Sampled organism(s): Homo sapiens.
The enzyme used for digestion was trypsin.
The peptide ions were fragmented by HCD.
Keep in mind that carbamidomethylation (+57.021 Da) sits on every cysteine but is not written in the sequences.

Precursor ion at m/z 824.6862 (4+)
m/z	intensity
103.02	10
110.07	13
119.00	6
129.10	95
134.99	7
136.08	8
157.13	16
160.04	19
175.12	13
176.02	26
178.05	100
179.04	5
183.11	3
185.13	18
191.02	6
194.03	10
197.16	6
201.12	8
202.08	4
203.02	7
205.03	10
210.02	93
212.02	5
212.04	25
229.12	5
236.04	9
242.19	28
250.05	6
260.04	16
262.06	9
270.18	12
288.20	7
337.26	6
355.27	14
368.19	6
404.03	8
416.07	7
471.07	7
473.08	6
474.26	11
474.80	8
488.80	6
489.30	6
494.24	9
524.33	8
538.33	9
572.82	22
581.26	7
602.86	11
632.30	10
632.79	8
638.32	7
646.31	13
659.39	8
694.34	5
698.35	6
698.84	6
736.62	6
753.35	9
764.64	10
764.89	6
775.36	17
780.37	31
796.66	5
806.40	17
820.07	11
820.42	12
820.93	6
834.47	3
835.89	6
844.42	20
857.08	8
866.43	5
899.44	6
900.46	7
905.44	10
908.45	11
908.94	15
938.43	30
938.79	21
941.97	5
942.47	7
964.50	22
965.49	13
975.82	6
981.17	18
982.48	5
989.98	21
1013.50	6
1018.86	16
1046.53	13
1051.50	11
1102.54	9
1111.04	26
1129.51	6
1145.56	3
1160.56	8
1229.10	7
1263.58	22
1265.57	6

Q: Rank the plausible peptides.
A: LKLKVEQHVELYQKYSNNSWRYLSNR - 99%

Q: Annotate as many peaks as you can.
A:
780.37,y12^2+
242.19,b2
1111.04,y17^2+
989.98,y15^2+
844.42,y13^2+
981.17,y23^3+
1018.86,y24^3+
355.27,b3
1046.53,y16^2+
646.31,y10-18^2+
110.07,H immonium
175.12,y1
820.42,parent-17^4+
602.86,b10^2+
908.45,y14^2+
905.44,y21^3+
494.24,int(VEQH)
1102.54,y17-17^2+
538.33,b9^2+
659.39,b11^2+
136.08,Y immonium
1160.56,y18^2+
1229.10,y19^2+
489.30,b8^2+ iso1
488.80,b8^2+
835.89,y13-17^2+
337.26,b3-18
698.84,y11^2+
899.44,y14-18^2+

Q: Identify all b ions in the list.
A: b2, b3, b8, b9, b10 and b11.